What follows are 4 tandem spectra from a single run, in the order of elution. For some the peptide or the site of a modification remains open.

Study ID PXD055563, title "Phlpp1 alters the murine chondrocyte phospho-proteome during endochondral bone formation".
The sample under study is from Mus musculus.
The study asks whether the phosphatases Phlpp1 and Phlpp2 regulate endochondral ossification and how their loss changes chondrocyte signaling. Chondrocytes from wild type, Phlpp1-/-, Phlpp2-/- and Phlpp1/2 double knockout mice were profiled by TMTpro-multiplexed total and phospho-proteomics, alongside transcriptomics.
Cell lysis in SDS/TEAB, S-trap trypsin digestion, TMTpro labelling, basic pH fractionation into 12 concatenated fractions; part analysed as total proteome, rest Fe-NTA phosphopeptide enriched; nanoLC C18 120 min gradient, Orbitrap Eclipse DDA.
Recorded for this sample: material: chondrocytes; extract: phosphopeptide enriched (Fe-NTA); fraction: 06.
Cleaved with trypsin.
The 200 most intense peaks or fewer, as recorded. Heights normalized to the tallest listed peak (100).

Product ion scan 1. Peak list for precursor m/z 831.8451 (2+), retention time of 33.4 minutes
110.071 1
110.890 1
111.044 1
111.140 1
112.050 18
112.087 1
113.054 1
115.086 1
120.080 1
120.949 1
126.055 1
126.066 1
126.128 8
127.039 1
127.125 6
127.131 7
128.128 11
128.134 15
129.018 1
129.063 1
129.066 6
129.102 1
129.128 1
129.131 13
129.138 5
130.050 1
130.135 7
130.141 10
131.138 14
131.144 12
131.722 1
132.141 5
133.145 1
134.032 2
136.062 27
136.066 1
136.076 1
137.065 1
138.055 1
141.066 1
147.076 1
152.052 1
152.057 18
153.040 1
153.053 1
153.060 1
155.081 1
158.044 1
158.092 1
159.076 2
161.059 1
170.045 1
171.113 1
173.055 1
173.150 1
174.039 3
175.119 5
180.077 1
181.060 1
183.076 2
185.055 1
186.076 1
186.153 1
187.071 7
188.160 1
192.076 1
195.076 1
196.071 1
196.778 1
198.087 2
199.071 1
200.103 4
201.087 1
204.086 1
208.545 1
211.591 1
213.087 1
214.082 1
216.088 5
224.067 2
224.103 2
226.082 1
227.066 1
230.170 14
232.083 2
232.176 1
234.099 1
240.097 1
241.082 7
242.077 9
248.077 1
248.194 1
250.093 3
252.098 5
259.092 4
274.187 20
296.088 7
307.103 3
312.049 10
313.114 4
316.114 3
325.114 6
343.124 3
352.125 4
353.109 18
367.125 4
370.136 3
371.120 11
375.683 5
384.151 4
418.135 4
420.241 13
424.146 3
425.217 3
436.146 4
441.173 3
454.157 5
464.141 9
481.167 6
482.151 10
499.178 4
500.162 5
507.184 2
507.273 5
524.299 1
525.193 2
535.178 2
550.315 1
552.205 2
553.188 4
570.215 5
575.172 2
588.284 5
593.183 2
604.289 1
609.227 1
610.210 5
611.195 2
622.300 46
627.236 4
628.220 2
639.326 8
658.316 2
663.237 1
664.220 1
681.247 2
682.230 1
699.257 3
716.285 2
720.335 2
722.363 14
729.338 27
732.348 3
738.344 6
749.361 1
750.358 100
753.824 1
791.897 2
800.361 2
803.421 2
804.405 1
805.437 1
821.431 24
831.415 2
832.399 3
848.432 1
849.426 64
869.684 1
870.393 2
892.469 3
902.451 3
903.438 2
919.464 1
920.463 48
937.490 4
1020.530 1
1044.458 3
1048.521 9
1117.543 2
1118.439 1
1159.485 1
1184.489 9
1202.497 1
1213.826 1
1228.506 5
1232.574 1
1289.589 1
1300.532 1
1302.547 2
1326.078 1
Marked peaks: none
Top candidate: unassigned

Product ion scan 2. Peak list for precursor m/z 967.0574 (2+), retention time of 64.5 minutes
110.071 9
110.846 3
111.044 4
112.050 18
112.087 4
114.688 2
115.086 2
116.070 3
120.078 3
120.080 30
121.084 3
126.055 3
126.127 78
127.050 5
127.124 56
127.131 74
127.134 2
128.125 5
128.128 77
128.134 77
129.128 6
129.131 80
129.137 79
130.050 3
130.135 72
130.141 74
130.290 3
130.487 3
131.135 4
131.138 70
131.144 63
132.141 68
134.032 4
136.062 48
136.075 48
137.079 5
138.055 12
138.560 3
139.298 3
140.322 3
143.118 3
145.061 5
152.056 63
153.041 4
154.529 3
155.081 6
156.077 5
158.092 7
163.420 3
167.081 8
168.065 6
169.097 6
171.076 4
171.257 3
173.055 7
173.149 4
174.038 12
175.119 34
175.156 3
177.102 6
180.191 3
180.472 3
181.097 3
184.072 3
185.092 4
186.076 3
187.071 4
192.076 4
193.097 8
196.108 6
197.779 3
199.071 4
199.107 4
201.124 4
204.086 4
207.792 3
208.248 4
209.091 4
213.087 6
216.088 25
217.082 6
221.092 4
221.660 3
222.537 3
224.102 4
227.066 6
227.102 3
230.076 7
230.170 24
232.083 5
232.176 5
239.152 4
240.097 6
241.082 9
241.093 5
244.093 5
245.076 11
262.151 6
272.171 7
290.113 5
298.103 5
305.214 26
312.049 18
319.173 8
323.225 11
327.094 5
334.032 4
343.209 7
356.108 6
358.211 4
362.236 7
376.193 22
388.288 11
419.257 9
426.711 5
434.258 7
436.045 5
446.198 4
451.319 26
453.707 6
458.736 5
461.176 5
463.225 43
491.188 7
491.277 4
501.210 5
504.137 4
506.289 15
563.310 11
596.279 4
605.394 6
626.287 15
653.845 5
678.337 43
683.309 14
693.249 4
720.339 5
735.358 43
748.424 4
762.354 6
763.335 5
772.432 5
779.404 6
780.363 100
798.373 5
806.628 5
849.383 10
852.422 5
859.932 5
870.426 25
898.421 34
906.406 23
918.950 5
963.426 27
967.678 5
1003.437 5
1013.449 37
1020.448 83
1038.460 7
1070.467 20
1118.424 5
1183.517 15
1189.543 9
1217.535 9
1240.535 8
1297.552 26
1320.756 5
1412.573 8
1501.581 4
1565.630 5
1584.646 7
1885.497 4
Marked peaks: none
Top candidate: no reliable match

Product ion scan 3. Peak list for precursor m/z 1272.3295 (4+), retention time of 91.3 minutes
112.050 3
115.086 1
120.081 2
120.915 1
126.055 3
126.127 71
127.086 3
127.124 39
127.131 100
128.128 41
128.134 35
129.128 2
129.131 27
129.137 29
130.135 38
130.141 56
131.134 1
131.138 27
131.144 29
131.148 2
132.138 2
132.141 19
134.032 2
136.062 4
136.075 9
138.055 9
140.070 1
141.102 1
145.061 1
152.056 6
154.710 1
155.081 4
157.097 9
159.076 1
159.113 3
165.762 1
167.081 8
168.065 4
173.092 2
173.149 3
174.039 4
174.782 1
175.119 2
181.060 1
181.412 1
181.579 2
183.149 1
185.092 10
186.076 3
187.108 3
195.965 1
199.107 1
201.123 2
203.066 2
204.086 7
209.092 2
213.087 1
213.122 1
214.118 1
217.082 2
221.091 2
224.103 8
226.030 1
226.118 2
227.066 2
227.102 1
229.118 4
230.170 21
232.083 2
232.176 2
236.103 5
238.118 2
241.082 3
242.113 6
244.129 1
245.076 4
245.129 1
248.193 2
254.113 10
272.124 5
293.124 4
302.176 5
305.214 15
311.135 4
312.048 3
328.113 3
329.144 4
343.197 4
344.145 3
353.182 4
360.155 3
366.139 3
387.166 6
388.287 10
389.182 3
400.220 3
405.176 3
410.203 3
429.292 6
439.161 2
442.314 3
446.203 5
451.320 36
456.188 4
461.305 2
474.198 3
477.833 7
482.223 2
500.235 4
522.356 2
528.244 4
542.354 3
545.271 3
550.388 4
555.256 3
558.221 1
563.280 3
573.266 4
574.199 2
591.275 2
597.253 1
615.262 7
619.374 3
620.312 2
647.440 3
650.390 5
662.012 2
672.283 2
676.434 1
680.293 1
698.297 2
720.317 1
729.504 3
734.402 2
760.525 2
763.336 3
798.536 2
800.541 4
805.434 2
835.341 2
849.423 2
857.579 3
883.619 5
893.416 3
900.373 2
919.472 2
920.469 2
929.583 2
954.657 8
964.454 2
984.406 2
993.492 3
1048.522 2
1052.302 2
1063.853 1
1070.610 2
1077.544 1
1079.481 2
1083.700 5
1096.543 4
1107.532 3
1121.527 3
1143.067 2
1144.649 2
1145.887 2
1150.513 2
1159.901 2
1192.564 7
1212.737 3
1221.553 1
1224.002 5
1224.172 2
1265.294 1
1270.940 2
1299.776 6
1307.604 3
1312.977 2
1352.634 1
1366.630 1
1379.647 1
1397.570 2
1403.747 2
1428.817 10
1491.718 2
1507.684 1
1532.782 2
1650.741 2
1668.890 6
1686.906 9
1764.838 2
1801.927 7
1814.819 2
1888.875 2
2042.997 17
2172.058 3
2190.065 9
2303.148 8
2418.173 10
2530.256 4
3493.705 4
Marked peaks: none
Top candidate: unassigned

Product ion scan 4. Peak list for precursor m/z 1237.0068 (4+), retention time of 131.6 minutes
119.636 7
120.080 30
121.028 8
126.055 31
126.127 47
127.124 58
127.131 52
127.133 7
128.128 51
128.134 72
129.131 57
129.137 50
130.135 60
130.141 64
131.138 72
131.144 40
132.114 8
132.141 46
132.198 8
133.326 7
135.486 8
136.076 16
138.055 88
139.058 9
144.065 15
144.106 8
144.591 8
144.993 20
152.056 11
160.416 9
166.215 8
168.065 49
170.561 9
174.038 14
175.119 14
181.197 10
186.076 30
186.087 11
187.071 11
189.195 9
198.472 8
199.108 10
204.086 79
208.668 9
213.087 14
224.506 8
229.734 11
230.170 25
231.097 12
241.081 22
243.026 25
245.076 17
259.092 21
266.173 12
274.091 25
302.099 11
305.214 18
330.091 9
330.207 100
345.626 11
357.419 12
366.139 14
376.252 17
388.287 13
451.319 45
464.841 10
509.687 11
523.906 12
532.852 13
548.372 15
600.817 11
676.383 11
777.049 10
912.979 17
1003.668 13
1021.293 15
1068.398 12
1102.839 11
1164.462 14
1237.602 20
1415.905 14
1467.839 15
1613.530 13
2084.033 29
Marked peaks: none
Top candidate: unidentified